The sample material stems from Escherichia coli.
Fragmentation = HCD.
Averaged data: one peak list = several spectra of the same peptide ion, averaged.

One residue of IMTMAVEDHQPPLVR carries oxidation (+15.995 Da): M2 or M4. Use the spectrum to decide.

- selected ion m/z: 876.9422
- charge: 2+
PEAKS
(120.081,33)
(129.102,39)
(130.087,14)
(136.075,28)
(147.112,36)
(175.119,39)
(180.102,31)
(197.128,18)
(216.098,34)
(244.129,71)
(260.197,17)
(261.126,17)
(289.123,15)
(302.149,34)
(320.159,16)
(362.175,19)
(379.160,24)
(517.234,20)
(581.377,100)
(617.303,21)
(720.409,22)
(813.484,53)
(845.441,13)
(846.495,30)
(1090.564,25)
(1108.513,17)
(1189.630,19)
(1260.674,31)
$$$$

M2 bears the modification, and the peptide is IM(ox)TMAVEDHQPPLVR. There is a fit between b2 at 261.126 and b3 at 362.175 and M2, and none between b2 at 261.126 and b3 at 362.175 and M4.

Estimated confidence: 98%
Labelled peaks: 581.377 y5 | 175.119 y1 | 302.149 int. MAV | 1260.674 y11 | 846.495 y7 | 1090.564 y9 | 362.175 b3 | 1189.630 y10 | 197.128 b2-CH4SO | 261.126 b2 | 1108.513 b10-CH4SO